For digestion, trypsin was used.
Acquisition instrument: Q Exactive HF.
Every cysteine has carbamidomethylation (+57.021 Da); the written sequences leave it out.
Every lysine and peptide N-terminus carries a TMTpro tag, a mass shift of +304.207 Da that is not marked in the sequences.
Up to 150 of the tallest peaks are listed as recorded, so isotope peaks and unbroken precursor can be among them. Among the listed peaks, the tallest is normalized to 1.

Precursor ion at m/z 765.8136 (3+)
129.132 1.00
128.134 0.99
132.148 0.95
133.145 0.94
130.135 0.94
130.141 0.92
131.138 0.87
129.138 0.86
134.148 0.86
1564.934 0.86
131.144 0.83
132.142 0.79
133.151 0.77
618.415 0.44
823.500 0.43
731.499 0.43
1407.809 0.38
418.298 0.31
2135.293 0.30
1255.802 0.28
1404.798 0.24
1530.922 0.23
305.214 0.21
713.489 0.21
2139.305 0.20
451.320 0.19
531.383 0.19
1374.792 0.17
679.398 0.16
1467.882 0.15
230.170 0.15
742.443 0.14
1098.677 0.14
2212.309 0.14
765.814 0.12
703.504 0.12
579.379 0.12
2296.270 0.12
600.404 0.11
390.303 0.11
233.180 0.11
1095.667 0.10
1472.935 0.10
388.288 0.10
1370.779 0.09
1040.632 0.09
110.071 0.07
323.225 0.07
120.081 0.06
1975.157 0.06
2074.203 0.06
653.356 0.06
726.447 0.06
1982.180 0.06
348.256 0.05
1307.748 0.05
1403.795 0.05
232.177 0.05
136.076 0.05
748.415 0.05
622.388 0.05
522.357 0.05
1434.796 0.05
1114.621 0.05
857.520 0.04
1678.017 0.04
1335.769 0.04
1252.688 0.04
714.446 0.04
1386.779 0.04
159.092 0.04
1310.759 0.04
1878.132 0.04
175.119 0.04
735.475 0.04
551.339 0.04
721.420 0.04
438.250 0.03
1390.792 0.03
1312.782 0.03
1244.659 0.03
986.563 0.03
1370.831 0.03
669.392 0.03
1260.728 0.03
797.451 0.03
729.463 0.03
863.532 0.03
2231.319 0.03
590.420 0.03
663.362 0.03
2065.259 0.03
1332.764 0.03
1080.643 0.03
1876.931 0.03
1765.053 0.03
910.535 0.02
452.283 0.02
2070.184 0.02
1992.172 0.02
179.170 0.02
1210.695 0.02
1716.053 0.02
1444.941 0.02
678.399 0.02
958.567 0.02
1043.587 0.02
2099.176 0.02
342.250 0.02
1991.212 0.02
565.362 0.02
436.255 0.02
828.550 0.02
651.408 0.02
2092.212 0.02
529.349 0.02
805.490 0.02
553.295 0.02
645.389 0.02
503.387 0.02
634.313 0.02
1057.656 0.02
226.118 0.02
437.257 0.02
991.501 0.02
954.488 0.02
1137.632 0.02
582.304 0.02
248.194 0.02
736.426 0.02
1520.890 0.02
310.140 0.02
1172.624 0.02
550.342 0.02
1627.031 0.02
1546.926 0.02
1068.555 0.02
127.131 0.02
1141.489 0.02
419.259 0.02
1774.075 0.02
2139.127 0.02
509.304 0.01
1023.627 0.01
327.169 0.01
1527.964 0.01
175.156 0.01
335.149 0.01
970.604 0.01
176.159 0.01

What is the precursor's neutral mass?
The calculation (m/z − 1.00728) × 3 returns 2294.419 Da.

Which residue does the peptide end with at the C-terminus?
Lysine, K.

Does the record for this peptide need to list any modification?
No, there is none to report.

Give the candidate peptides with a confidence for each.
* LLSLPPDKPFGAK	99%

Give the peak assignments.
ion	m/z
tag reporter	129.132
tag reporter	128.134
tag reporter	132.148
tag reporter	133.145
tag reporter	130.135
tag reporter	130.141
tag reporter	131.138
tag reporter	129.138
tag reporter	134.148
y9	1564.934
tag reporter	131.144
tag reporter	132.142
tag reporter	133.151
b3	618.415
y5	823.500
b4	731.499
b1	418.298
y6	1255.802
intact tag	305.214
b4-H2O	713.489
y1	451.320
b2	531.383
y8	1467.882
internal PPDK	742.443
precursor^3	765.814
a4	703.504
y3	579.379
b3-H2O	600.404
a1	390.303
b8	1472.935
b7	1040.632
imm(F)	120.081
y4	726.447
y2	522.357
y10	1678.017
y12	1878.132
internal PPDKPF	986.563
y7	1370.831
a3	590.420
y11	1765.053
a8	1444.941
b5	828.550
internal PDK	645.389
a2	503.387
internal PPD	310.140
y9-H2O	1546.926
tag reporter	127.131
b11	1774.075

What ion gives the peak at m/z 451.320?
m/z 451.320 corresponds to y1, i.e. the last residue (K), charge 1+.

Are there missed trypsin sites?
It has none.